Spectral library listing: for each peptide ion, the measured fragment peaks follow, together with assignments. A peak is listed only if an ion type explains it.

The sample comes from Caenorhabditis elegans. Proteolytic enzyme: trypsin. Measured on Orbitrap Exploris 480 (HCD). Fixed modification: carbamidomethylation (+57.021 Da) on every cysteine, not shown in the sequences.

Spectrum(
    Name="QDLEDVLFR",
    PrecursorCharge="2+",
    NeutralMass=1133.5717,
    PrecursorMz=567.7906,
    mz_array=[558.788,649.366,778.405,435.268,175.118,120.080,534.341,891.490,226.081,322.187,243.134,760.393,583.236,584.220,244.090,340.149,1006.528],
    intensity_array=[100,86,76,52,50,50,43,35,23,22,21,20,19,19,19,19,16],
    ion=["precursor-H2O²⁺","y5","y6","y3","y1","Imm-F","y4","y7","b2-H2O","y2","internal LE","y6-H2O","b5-H2O","b5-NH3","b2","b3-NH3","y8"]
)
Confidence: firm

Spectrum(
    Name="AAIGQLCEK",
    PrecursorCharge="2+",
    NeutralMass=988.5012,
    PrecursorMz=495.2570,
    mz_array=[734.345,847.429,143.081,436.184,549.266,157.133,677.327,424.217,299.169,147.112,660.299,717.323,186.086,129.101,171.112,256.164,185.128,276.154,918.473,459.202,290.081,258.143,418.172,274.121,130.085,143.117,133.042,659.315,242.150,415.705,419.155,246.128,313.187,403.162,370.207,330.158],
    intensity_array=[100,27,20,18,16,12,11,10,9,7,7,7,6,5,4,4,4,4,3,3,3,3,2,2,2,2,2,2,2,1,1,1,1,1,1,1],
    ion=["y6","y7","b2","y3","y4","internal AI-CO","y5","y7²⁺","internal IGQ","y1","y5-NH3","y6-NH3","internal GQ","y1-H2O","internal IG","b3","internal AI","y2","y8","internal GQLC","internal CE","y2-H2O","y3-H2O","internal LC","y1-NH3","internal IG-CO","Imm-C(cam)","y5-H2O","internal QL","y7-NH3²⁺","y3-NH3","internal LC-CO","b4","internal LCE","internal AIGQ","y5-H2O²⁺"]
)
Confidence: firm

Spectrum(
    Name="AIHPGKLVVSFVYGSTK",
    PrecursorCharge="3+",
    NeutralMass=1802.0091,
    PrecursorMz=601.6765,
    mz_array=[120.080,888.435,322.186,591.820,987.506,555.275,129.102,801.411,654.341,157.133,392.215,136.075,304.175,816.503,495.327,396.257,147.112,283.174],
    intensity_array=[100,62,45,40,36,33,32,30,28,27,22,17,16,14,13,13,12,11],
    ion=["Imm-F","y8","b3","y11-NH3²⁺","y9","y5","y1-H2O","y7","y6","a2","y4","Imm-Y","b3-H2O","b8","internal PGKLV","internal PGKL","y1","internal PGK"]
)
Confidence: firm

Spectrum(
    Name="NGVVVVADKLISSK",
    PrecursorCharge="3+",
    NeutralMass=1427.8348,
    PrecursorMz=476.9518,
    mz_array=[171.148,579.854,861.493,199.143,129.102,960.562,530.324,480.790,172.071,271.140,321.176,147.112,431.255,144.076,790.464,434.259,130.086,173.127,201.122,256.165,234.144,629.386,298.213,547.345],
    intensity_array=[100,82,81,74,73,68,66,60,53,39,34,32,26,23,20,19,17,17,16,15,14,14,12,12],
    ion=["internal VV-CO","y11²⁺","y8","internal VV","y1-H2O","y9","y10²⁺","y9²⁺","b2","b3","y3","y1","y8²⁺","a2","y7","y4","y1-NH3","internal IS-CO","internal IS","internal GVV","y2","y12²⁺","internal VVV","y5"]
)
Confidence: firm